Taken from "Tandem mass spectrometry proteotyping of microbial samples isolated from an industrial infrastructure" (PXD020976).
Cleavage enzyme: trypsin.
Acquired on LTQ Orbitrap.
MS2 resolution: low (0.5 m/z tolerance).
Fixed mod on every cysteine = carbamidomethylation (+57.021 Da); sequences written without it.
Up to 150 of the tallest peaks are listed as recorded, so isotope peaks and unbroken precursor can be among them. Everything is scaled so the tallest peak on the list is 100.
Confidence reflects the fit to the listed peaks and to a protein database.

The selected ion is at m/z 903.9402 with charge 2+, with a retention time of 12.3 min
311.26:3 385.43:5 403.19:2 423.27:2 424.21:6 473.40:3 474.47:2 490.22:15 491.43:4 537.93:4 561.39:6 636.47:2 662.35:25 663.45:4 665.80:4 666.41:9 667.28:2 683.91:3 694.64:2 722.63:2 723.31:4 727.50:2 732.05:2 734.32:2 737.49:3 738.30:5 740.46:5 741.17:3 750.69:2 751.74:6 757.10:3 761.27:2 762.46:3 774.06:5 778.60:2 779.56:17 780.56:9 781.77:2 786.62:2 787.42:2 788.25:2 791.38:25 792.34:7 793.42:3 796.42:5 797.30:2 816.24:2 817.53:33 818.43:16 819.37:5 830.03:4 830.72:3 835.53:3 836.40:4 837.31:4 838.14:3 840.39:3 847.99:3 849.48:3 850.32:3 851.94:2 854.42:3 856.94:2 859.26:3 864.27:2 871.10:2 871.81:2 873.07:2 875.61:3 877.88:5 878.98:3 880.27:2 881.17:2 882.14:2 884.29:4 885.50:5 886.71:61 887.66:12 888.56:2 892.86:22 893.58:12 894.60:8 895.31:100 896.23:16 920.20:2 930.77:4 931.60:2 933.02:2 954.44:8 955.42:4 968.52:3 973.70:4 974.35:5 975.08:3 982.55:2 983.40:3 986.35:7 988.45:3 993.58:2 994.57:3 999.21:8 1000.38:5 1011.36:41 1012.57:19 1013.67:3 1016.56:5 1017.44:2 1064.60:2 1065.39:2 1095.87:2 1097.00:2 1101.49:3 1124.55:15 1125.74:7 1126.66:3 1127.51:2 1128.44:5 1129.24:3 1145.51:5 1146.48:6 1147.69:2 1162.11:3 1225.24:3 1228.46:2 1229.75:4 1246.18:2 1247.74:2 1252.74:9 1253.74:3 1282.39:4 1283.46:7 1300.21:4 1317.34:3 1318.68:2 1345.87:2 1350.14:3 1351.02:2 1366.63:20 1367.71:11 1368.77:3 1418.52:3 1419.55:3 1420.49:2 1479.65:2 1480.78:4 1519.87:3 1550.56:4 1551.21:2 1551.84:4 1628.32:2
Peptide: QQAINQLGYETASNNR (99%)
Precursor mass error: +0.1 ppm; Cleavages seen: 11 of 15; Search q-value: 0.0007; Source protein: Mitochondrial phosphate carrier protein (LEL_05755, A0A168G5X5); Residues: 116-131; Measured neutral mass: 1805.866 Da
Ion assignments: y3 403.19; y4 490.22; y5 561.39; y6 662.35; y7 791.38; y8 954.44; y9 1011.36; y10 1124.55; y11 1252.74; y12 1366.63; y13 1479.65; b7 796.42; b9 1016.56; b10 1145.51; b4-H2O 423.27; b4-NH3 424.21; b6-NH3 666.41; b7-NH3 779.56; b8-H2O 835.53; b8-NH3 836.40; precursor-H2O²⁺ 895.31; y6+i 663.45; b6-NH3+i 667.28; b7-NH3+i 780.56; y7+i 792.34; b7+i 797.30; y8+i 955.42; b9+i 1017.44; y10+i 1125.74; y11+i 1253.74; y12+i 1367.71